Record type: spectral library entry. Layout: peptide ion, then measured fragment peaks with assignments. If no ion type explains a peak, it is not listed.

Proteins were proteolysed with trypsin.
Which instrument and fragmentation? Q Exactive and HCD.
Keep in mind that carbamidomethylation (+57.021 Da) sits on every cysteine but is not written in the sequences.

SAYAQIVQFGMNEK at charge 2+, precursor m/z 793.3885
• 101.072 <18%> "Q immonium"
• 120.081 <28%> "F immonium"
• 129.103 <21%> "y1-H2O"
• 130.087 <9%> "y1-NH3"
• 131.082 <5%> "a2"
• 136.076 <100%> "Y immonium"
• 147.113 <19%> "y1"
• 159.077 <13%> "b2"
• 200.104 <13%> "AQ internal"
• 207.115 <13%> "AY-CO internal"
• 235.108 <28%> "AY internal"
• 322.140 <41%> "b3"
• 363.171 <13%> "YAQ internal"
• 390.196 <16%> "y3"
• 393.182 <14%> "b4"
• 521.243 <14%> "b5"
• 578.263 <28%> "y5"
• 634.323 <5%> "b6"
• 725.333 <27%> "y6"
• 835.386 <5%> "y7-H2O"
• 836.363 <18%> "y7-NH3"
• 853.390 <25%> "y7"
• 952.458 <59%> "y8"
• 1065.544 <38%> "b10"
• 1176.588 <11%> "y10-NH3"
• 1193.603 <19%> "y10"
• 1264.634 <19%> "y11"
Conf.: high, 99%